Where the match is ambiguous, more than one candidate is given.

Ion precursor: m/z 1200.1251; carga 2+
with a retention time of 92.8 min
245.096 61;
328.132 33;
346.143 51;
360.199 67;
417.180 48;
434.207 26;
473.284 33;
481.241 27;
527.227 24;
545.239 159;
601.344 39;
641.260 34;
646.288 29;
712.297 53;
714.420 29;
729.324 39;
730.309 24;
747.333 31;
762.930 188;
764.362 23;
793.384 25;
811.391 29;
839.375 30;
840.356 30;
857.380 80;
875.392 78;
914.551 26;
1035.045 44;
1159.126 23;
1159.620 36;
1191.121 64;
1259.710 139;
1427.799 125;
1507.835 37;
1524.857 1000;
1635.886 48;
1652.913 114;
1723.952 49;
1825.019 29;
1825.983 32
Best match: QTTPM(+15.99)TAQPPAPTFSLLQIGQR
Est. probability: 99%
Close rivals: none
Monoisotopic mass: 2398.2315 Da
Share of listed intensity explained: 86%
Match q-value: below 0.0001
Protein's organism: Mus musculus
Fragment ions:
245.10 → int(PM(+15.99))
328.13 → int(TPM(+15.99)-H2O)
346.14 → int(TPM(+15.99))
360.20 → y3
417.18 → int(PM(+15.99)TA)
473.28 → y4
545.24 → int(PM(+15.99)TAQ)
601.34 → y5
714.42 → y6
729.32 → b7-H2O
730.31 → b7-NH3
747.33 → b7
762.93 → y14++
811.39 → b8-CH4SO
857.38 → b8-H2O
875.39 → b8
914.55 → y8
1035.05 → y19++
1191.12 → precursor-H2O++
1259.71 → y11
1427.80 → y13
1507.84 → y14-NH3
1524.86 → y14
1635.89 → y15-NH3
1652.91 → y15
1723.95 → y16

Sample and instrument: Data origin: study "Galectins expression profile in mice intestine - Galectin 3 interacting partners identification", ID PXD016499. Species: Mus musculus. The study asks whether glycolipid- and galectin-driven (GL-Lect) endocytosis operates in mouse intestinal enterocytes. Galectins in jejunum enterocyte lysates were enriched with lactose beads and identified by MS. His-tagged galectin-3 bound to jejunum (versus PBS alone) was pulled down with Ni-NTA to identify its binding partners. Conditions of this sample: strain: C57BL/6; material: jejunum enterocytes. The digestion used trypsin. Fragmentation mode: HCD.